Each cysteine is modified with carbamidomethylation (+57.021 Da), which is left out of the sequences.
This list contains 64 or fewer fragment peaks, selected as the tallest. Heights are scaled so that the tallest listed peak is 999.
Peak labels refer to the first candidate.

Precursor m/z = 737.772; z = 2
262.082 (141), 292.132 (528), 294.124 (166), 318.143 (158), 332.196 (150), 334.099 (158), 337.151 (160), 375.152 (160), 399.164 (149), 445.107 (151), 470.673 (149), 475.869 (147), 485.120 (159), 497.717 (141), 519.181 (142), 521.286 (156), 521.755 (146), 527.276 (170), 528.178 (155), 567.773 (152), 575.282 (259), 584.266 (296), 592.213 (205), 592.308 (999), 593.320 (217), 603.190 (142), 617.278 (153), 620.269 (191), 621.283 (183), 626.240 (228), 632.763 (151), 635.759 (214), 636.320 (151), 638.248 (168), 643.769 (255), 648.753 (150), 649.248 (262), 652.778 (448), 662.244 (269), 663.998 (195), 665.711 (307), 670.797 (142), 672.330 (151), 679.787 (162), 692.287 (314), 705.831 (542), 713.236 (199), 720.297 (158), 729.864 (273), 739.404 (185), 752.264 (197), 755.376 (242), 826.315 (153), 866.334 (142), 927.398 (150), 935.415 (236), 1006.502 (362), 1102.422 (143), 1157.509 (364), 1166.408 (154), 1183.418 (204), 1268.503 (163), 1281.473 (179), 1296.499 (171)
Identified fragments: y(2) at 292.132; b(6) at 662.244; b(8)^2 at 470.673; b(9)^2 at 528.178; b(10) at 1183.418; b(10)^2 at 592.213; b(11) at 1296.499; b(11)^2 at 648.753; b(9)-H2O^2 at 519.181; a(11) at 1268.503
Possible peptides:
1. GMKDDDYDDQLC 0.90
PTMs: only the fixed ones; Elemental formula: C58H87N15O26S2; Theoretical neutral mass: 1473.5388 Da; Cleavages seen: 5 of 11; Species: Homo sapiens; Stretches of unproven order: G1-D6, Y7-D8

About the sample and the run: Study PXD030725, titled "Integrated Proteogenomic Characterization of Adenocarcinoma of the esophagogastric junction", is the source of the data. Taxon: Homo sapiens. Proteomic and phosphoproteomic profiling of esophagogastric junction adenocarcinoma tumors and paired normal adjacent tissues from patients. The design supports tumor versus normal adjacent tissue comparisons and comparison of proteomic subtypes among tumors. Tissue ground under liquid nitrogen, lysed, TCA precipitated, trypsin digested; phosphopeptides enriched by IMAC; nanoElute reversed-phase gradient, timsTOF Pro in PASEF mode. The proteins had been digested by trypsin.